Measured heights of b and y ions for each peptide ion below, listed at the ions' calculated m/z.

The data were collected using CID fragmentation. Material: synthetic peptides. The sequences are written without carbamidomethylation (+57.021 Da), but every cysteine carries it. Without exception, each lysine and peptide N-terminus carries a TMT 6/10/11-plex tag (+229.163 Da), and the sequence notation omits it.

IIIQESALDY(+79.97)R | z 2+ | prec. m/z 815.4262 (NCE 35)
343.254 | 31% b1; 359.152 | 9% y5++
418.149 | 93% y2; 456.338 | 32% b2
467.189 | 1% y7++; 531.219 | 2% y8++
533.176 | 6% y3; 569.422 | 23% b3
587.761 | 4% y9++; 644.303 | 8% y10++
646.260 | 11% y4; 697.481 | 20% b4
717.297 | 15% y5; 804.329 | 27% y6
826.524 | 22% b5; 913.556 | 15% b6
933.371 | 5% y7; 984.593 | 14% b7
1061.430 | 1% y8; 1097.677 | 18% b8
1174.514 | 24% y9; 1212.704 | 100% b9
1287.598 | 30% y10; 1455.733 | 7% b10

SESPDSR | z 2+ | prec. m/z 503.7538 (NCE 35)
175.119 | 4% y1; 262.151 | 73% y2
317.202 | 1% b1; 446.245 | 6% b2
474.231 | 1% y4; 533.277 | 4% b3
561.263 | 4% y5; 745.357 | 100% b5
832.389 | 3% b6

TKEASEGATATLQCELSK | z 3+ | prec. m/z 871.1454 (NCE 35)
344.742 | 2% b2++; 376.276 | 24% y1
409.263 | 7% b3++; 433.236 | 2% y5++
444.781 | 6% b4++; 463.308 | 51% y2
488.297 | 10% b5++; 497.265 | 4% y6++
552.819 | 18% b6++; 553.807 | 7% y7++
576.392 | 42% y3; 581.329 | 15% b7++
604.331 | 3% y8++; 616.848 | 30% b8++
667.372 | 58% b9++; 688.476 | 6% b2
690.374 | 2% y10++; 702.890 | 45% b10++
705.434 | 35% y4; 725.892 | 1% y11++
753.414 | 100% b11++; 754.403 | 9% y12++
809.956 | 37% b12++; 817.518 | 8% b3
818.924 | 20% y13++; 862.440 | 3% y14++
873.986 | 13% b13++; 888.555 | 4% b4
954.001 | 24% b14++; 975.588 | 20% b5
993.524 | 58% y6; 1018.522 | 61% b15++
1075.064 | 63% b16++; 1104.630 | 11% b6
1106.608 | 30% y7; 1118.580 | 37% b17++
1141.109 | 2% y17++; 1161.652 | 4% b7
1207.655 | 25% y8; 1232.689 | 11% b8
1278.693 | 12% y9; 1333.736 | 7% b9
1379.740 | 7% y10; 1404.773 | 7% b10
1505.821 | 5% b11; 1507.799 | 3% y12
1618.905 | 6% b12; 1723.873 | 1% y14
1746.964 | 3% b13

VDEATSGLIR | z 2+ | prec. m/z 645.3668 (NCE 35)
288.203 | 2% y2; 329.239 | 20% b1
401.287 | 2% y3; 444.266 | 100% b2
458.309 | 10% y4; 545.341 | 15% y5
573.308 | 41% b3; 717.425 | 48% y7
745.393 | 11% b5; 832.425 | 9% b6
846.468 | 97% y8; 889.446 | 49% b7
961.495 | 55% y9; 1002.531 | 59% b8
1115.615 | 31% b9

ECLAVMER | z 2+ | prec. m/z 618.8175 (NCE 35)
175.119 | 7% y1; 303.157 | 1% y5++
304.162 | 3% y2; 359.213 | 21% b1
359.699 | 4% y6++; 435.202 | 7% y3
519.243 | 21% b2; 534.270 | 9% y4
632.328 | 26% b3; 703.365 | 78% b4
718.392 | 13% y6; 802.433 | 100% b5
878.422 | 40% y7; 933.474 | 41% b6
1062.516 | 59% b7

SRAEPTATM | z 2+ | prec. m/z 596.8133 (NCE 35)
251.106 | 15% y2; 317.202 | 1% b1
322.143 | 3% y3; 337.195 | 37% b4++
385.722 | 5% b5++; 423.191 | 3% y4
436.245 | 24% b6++; 471.764 | 55% b7++
473.303 | 9% b2; 520.244 | 33% y5
522.288 | 100% b8++; 544.340 | 10% b3
649.286 | 1% y6; 673.383 | 50% b4
871.484 | 9% b6; 876.424 | 1% y8
942.521 | 31% b7; 1043.568 | 8% b8

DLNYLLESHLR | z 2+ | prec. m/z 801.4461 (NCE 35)
288.203 | 5% y2; 345.197 | 45% b1
377.714 | 5% y6++; 425.262 | 9% y3
458.281 | 20% b2; 512.294 | 93% y4
572.324 | 36% b3; 629.351 | 5% y10++
641.337 | 18% y5; 657.848 | 14% b9++
714.390 | 23% b10++; 735.387 | 43% b4
754.421 | 30% y6; 848.472 | 52% b5
867.505 | 34% y7; 961.556 | 48% b6
1030.568 | 41% y8; 1090.598 | 100% b7
1144.611 | 32% y9; 1177.630 | 30% b8
1257.695 | 39% y10; 1314.689 | 14% b9
1427.773 | 16% b10

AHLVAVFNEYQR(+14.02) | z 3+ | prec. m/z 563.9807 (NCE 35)
189.135 | 4% y1; 219.637 | 2% b2++
276.179 | 11% b3++; 301.207 | 1% b1
317.193 | 6% y2; 325.713 | 34% b4++
361.232 | 100% b5++; 362.175 | 6% y5++
410.766 | 67% b6++; 435.709 | 13% y6++
438.266 | 13% b2; 480.257 | 14% y3
484.300 | 30% b7++; 485.243 | 5% y7++
520.762 | 4% y8++; 541.321 | 23% b8++
551.350 | 10% b3; 605.843 | 24% b9++
609.299 | 11% y4; 626.838 | 1% y10++
650.419 | 9% b4; 687.374 | 6% b10++
695.367 | 1% y11++; 721.456 | 8% b5
723.342 | 30% y5; 751.404 | 17% b11++
820.524 | 9% b6; 870.410 | 33% y6
967.593 | 2% b7; 969.479 | 7% y7
1040.516 | 14% y8

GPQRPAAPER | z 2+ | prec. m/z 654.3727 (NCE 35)
287.192 | 11% b1; 383.232 | 3% b5++
384.244 | 9% b2; 398.725 | 2% y7++
401.214 | 11% y3; 418.751 | 2% b6++
454.269 | 7% b7++; 462.754 | 1% y8++
472.251 | 9% y4; 502.796 | 5% b8++
511.281 | 15% y9++; 512.303 | 17% b3
543.289 | 2% y5; 567.317 | 71% b9++
640.341 | 62% y6; 668.404 | 20% b4
796.442 | 4% y7; 836.494 | 16% b6
907.531 | 20% b7; 924.501 | 2% y8
1004.584 | 4% b8; 1021.554 | 3% y9
1133.626 | 100% b9

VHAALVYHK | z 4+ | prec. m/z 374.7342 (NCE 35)
171.783 | 1% y2+++; 188.642 | 4% y1++
226.138 | 2% y3+++; 233.652 | 80% b2++
257.171 | 44% y2++; 259.160 | 4% y4+++
269.171 | 37% b3++; 296.855 | 10% y5+++
304.690 | 38% b4++; 320.534 | 7% y6+++
329.239 | 56% b1; 338.703 | 42% y3++
344.213 | 33% y7+++; 361.232 | 86% b5++
376.276 | 1% y1; 388.237 | 23% y4++
389.899 | 14% y8+++; 410.766 | 59% b6++
444.779 | 79% y5++; 466.298 | 68% b2
480.297 | 100% y6++; 492.297 | 7% b7++
513.335 | 45% y2; 515.816 | 67% y7++
537.335 | 5% b3; 584.345 | 3% y8++
608.372 | 8% b4; 676.398 | 13% y3
721.456 | 4% b5; 820.524 | 4% b6

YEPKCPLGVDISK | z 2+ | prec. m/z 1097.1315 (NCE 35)
376.276 | 9% y1; 393.234 | 6% b1
463.308 | 11% y2; 522.276 | 24% b2
576.392 | 55% y3; 617.339 | 1% b6++
619.329 | 1% b3; 673.881 | 3% b7++
691.419 | 18% y4; 702.391 | 4% b8++
751.926 | 3% b9++; 787.971 | 1% y10++
790.487 | 5% y5; 809.439 | 40% b10++
836.497 | 100% y11++; 847.509 | 22% y6
865.981 | 6% b11++; 901.018 | 15% y12++
909.497 | 4% b12++; 960.593 | 3% y7
976.587 | 16% b4; 1057.646 | 39% y8
1136.617 | 8% b5; 1217.676 | 14% y9
1233.670 | 1% b6; 1346.754 | 14% b7
1403.776 | 7% b8; 1502.844 | 12% b9
1574.934 | 2% y10; 1617.871 | 45% b10
1671.987 | 32% y11; 1730.955 | 6% b11
1801.029 | 6% y12; 1817.987 | 3% b12

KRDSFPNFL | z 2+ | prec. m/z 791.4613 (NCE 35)
279.170 | 2% y2; 393.213 | 8% y3
473.298 | 23% b4++; 490.266 | 45% y4
546.832 | 39% b5++; 587.428 | 16% b1
595.358 | 16% b6++; 637.334 | 12% y5
652.380 | 91% b7++; 724.366 | 11% y6
725.914 | 80% b8++; 743.529 | 11% b2
858.556 | 100% b3; 945.588 | 12% b4
995.495 | 9% y8; 1092.657 | 34% b5
1303.752 | 3% b7